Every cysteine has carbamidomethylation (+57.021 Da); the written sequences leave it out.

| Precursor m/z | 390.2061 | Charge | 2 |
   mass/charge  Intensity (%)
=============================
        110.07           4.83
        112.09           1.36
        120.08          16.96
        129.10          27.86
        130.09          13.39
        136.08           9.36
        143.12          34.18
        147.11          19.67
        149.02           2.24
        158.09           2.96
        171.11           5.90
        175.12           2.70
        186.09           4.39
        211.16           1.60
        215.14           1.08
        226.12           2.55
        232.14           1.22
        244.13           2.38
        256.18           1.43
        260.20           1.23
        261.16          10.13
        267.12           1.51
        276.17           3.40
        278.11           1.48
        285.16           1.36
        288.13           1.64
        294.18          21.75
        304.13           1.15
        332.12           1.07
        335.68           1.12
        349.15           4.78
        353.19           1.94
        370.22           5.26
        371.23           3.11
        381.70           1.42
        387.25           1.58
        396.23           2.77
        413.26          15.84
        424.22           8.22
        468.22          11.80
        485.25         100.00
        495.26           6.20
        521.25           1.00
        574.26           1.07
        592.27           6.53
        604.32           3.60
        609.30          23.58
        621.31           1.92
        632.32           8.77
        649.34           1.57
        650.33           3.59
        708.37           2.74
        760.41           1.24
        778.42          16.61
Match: AVNAYNK
Confidence: very high
Modifications: none | Molecular formula: C34H54N10O11 | Theoretical neutral mass: 778.3974 Da | Explained intensity: 40% | Cleavages seen: 6 of 6
Matched peaks: 147.11 = y1; 261.16 = y2; 424.22 = y3; 495.26 = y4; 609.30 = y5; 708.37 = y6; 171.11 = b2; 285.16 = b3; 129.10 = y1-H2O; 130.09 = y1-NH3; 244.13 = y2-NH3; 592.27 = y5-NH3; 143.12 = a2; 349.15 = int. NAY; 136.08 = Y immonium

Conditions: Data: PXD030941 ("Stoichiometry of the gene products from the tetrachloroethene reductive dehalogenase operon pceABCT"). Cleaved with trypsin. Data were collected on Orbitrap Exploris 480.